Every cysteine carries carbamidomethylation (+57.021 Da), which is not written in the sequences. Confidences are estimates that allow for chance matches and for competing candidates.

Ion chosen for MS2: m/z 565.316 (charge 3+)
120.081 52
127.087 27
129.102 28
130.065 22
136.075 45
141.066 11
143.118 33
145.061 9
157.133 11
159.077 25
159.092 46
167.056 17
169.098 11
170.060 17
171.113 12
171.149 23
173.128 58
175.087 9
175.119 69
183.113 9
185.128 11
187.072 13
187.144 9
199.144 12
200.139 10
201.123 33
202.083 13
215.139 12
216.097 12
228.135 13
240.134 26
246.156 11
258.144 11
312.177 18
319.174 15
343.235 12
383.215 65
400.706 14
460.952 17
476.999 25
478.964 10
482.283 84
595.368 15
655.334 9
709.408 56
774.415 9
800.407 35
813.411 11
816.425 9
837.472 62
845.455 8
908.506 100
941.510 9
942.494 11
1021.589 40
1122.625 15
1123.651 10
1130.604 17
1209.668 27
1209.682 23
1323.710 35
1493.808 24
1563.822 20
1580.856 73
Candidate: ISGLNSTLAQNIVAHR (firm, 99%)
Mods: none
Molecular formula: C72H124N24O23
Calculated monoisotopic mass: 1692.9271 Da
Explained intensity: 61%
Measured neutral mass: 1692.926 Da
Fragment ions:
m/z 143.118: GL-CO internal
m/z 145.061: SG internal
m/z 157.133: LA-CO internal
m/z 171.113: GL internal
m/z 173.128: a(2)
m/z 175.119: y(1)
m/z 183.113: b(2)-H2O
m/z 185.128: LA internal
m/z 187.144: TL-CO internal
m/z 200.139: LN-CO internal
m/z 201.123: b(2)
m/z 202.083: NS internal
m/z 215.139: TL internal
m/z 228.135: LN internal
m/z 240.134: b(3)-H2O
m/z 258.144: b(3)
m/z 312.177: y(2)
m/z 383.215: y(3)
m/z 482.283: y(4)
m/z 595.368: y(5)
m/z 655.334: b(7)-H2O
m/z 709.408: y(6)
m/z 837.472: y(7)
m/z 908.506: y(8)
m/z 1021.589: y(9)
m/z 1122.625: y(10)
m/z 1209.668: y(11)
m/z 1323.710: y(12)
m/z 1493.808: y(14)
m/z 1563.822: y(15)-NH3
m/z 1580.856: y(15)

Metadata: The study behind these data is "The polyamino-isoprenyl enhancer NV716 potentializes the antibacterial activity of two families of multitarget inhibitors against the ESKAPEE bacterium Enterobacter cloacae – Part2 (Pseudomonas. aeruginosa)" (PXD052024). Sample from Pseudomonas aeruginosa BWHPSA046. Sample details: strain: PAO1; material: total cell lysate; extract: streptavidin enrichment of desthiobiotin-clicked proteins. Digest: trypsin. Run on Q Exactive Plus. These are deconvoluted peaks, so an ion of higher charge, the precursor included, can appear at its 1+ m/z.